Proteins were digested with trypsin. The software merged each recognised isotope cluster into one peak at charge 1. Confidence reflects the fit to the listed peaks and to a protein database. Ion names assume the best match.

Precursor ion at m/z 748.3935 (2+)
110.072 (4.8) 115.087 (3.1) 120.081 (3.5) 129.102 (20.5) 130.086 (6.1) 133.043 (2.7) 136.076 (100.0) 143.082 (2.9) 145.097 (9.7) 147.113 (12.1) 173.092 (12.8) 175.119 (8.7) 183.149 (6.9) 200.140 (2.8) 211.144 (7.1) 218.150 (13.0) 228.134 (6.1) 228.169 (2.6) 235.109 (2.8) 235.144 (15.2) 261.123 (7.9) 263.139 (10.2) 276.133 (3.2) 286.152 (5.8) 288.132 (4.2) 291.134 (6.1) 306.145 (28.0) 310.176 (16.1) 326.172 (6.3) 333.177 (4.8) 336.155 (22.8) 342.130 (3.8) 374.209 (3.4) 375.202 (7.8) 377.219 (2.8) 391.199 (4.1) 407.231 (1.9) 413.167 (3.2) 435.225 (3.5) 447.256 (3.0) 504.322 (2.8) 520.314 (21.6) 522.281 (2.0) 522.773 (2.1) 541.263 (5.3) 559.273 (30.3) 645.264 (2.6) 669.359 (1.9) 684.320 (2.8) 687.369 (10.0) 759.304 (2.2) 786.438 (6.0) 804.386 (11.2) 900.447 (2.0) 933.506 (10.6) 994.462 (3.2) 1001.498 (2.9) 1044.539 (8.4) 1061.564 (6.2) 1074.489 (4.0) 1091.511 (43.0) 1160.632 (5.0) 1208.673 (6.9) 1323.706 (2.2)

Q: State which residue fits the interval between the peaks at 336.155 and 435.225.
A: The gap is 99.070, which matches valine (V), residue mass 99.068.

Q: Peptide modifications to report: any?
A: None.

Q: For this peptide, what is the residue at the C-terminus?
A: K, that is, lysine.

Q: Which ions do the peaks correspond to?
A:
- 120.081: imm(F)
- 129.102: y1-H2O
- 130.086: y1-NH3
- 136.076: imm(Y)
- 145.097: a2
- 147.113: y1
- 173.092: b2
- 200.140: y2-H2O
- 218.150: y2
- 228.134: int VQ
- 228.169: int VK
- 235.109: int AY
- 235.144: int YV-CO
- 263.139: int YV
- 276.133: int QF
- 333.177: y3
- 336.155: b3
- 342.130: int PED
- 375.202: int VQF
- 391.199: int YVQ
- 407.231: a4
- 413.167: int PEDA
- 435.225: b4
- 522.281: y9-H2O^2
- 522.773: y9-NH3^2
- 541.263: y5-H2O
- 559.273: y5
- 669.359: y6-H2O
- 687.369: y6
- 786.438: y7
- 933.506: y8
- 1044.539: y9-NH3
- 1061.564: y9
- 1160.632: y10
- 1323.706: y11

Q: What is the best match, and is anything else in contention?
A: TAYVQFVKPEDAK - 99%

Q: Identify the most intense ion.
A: The signal at m/z 136.076 is annotated imm(Y): the immonium ion of tyrosine.

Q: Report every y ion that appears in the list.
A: y1, y2, y3, y5, y6, y7, y8, y9, y10 and y11.

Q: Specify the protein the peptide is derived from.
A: Uncharacterized protein LOC118275178 (LOC118275178, A0A9R0DD94, Spodoptera frugiperda), residues 547 to 559 (shared; other genes: 1).

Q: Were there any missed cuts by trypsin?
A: The peptide contains none.